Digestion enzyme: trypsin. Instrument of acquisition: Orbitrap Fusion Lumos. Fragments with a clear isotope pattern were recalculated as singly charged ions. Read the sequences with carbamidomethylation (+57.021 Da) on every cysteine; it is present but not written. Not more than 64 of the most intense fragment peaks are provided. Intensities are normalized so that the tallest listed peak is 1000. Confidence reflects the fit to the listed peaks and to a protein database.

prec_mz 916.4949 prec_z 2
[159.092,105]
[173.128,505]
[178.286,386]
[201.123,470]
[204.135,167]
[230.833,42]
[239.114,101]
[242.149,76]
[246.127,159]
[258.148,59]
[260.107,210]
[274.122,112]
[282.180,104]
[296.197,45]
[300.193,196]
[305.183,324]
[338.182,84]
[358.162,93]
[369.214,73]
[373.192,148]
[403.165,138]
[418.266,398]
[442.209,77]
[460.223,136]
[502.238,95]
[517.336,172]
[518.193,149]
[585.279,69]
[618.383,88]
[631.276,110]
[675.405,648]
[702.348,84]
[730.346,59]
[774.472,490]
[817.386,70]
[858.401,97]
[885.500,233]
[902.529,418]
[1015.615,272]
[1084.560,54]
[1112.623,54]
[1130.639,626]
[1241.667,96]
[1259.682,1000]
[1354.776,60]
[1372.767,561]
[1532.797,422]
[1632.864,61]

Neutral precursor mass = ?
The value is 1830.975 Da, the product of (m/z − 1.00728) and 2.

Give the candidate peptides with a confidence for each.
- SIVCLEDLQVGTVLTGK [very high, 99%]

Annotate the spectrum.
173.128 a2 | 201.123 b2 | 204.135 y2 | 242.149 int(LQ) | 246.127 int(CL-CO) | 260.107 int(VC) | 274.122 int(CL) | 282.180 b3-H2O | 300.193 b3 | 305.183 y3 | 358.162 int(LED) | 373.192 int(IVC) | 403.165 int(CLE) | 418.266 y4 | 442.209 b4-H2O | 460.223 b4 | 517.336 y5 | 518.193 int(CLED) | 618.383 y6 | 675.405 y7 | 702.348 b6 | 774.472 y8 | 817.386 b7 | 885.500 y9-NH3 | 902.529 y9 | 1015.615 y10 | 1112.623 y11-H2O | 1130.639 y11 | 1241.667 y12-H2O | 1259.682 y12 | 1372.767 y13 | 1532.797 y14

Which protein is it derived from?
S1 RNA-binding domain-containing protein 1 (Srbd1, Q497V5), residues 896 to 912.

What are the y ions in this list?
y2, y3, y4, y5, y6, y7, y8, y9, y10, y11, y12, y13 and y14.

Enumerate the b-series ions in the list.
b2, b3, b4, b6 and b7.